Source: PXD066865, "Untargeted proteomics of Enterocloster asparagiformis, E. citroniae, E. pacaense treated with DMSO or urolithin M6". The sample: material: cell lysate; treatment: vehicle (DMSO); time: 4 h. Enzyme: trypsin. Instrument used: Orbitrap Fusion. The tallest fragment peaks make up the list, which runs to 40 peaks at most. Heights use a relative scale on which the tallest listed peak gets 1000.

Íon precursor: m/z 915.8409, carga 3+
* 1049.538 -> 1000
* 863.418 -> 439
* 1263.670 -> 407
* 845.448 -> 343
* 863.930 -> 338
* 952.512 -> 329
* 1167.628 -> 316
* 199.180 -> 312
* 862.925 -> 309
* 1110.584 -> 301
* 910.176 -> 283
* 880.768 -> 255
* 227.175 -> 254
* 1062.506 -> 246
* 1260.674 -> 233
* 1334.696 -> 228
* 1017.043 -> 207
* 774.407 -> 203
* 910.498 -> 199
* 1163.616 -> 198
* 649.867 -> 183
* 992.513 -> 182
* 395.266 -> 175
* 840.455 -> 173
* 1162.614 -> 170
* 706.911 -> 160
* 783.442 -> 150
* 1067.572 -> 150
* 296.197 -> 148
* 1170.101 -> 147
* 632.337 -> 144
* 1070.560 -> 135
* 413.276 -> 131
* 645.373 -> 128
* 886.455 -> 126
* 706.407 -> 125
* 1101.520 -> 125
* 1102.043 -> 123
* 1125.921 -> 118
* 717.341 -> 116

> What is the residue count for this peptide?
It contains 25 residues.

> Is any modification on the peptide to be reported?
No reportable modification.

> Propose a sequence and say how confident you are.
LLSVLSTKENVNLATLGFAEENVRK [0.99]

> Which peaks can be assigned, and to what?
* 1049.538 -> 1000 y9
* 863.418 -> 439 unknown
* 1263.670 -> 407 y11
* 845.448 -> 343 y7
* 863.930 -> 338 unknown
* 952.512 -> 329 unknown
* 1167.628 -> 316 unknown
* 199.180 -> 312 a2
* 862.925 -> 309 unknown
* 1110.584 -> 301 y20++
* 910.176 -> 283 precursor-NH3+++
* 880.768 -> 255 unknown
* 227.175 -> 254 b2
* 1062.506 -> 246 unknown
* 1260.674 -> 233 unknown
* 1334.696 -> 228 y12
* 1017.043 -> 207 unknown
* 774.407 -> 203 y6
* 910.498 -> 199 unknown
* 1163.616 -> 198 b22-H2O++
* 649.867 -> 183 b12++
* 992.513 -> 182 y8
* 395.266 -> 175 b4-H2O
* 840.455 -> 173 y23+++
* 1162.614 -> 170 y10
* 706.911 -> 160 b13++ isotope
* 783.442 -> 150 b15-H2O++
* 1067.572 -> 150 unknown
* 296.197 -> 148 b3-H2O
* 1170.101 -> 147 unknown
* 632.337 -> 144 y11++
* 1070.560 -> 135 unknown
* 413.276 -> 131 b4
* 645.373 -> 128 y5
* 886.455 -> 126 unknown
* 706.407 -> 125 b13++
* 1101.520 -> 125 unknown
* 1102.043 -> 123 unknown
* 1125.921 -> 118 unknown
* 717.341 -> 116 unknown